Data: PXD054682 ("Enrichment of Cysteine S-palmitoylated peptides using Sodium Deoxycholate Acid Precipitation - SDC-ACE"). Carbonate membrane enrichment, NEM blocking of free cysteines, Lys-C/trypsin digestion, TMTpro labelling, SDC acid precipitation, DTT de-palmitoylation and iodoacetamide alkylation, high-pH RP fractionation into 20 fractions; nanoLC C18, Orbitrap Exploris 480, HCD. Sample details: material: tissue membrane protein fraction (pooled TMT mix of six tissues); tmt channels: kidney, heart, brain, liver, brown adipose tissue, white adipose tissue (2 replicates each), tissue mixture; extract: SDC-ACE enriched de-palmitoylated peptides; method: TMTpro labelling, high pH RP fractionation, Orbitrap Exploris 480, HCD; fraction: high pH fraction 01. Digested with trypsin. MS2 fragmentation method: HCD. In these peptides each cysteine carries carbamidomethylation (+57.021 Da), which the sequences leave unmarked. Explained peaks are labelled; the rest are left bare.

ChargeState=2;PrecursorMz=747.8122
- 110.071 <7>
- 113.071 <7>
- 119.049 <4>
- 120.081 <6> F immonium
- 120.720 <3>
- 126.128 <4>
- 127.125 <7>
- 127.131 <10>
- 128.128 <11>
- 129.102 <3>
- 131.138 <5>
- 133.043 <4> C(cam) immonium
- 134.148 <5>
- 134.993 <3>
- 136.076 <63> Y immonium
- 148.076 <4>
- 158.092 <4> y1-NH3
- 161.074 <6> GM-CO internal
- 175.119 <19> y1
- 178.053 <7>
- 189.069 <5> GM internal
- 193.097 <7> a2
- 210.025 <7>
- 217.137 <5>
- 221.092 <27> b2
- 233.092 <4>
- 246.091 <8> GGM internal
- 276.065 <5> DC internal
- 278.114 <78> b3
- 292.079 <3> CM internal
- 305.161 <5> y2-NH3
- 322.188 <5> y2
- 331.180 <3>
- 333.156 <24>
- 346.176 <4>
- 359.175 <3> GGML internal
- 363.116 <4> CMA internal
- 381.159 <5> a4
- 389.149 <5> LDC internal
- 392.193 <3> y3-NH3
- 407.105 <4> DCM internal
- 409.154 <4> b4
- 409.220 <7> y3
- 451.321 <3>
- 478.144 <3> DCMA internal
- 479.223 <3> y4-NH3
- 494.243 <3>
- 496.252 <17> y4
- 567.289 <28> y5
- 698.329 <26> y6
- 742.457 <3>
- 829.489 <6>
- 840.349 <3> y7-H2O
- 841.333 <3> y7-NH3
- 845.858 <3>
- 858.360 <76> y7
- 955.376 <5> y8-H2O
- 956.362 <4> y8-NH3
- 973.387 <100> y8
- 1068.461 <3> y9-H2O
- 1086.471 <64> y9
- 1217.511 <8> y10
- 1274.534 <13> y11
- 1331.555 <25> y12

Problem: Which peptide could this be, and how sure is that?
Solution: YGGMLDCMASSFR 99%

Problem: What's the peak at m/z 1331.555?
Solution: The ion y12 gives the peak at m/z 1331.555; it corresponds to the last 12 residues (GGMLDCMASSFR), charge 1+.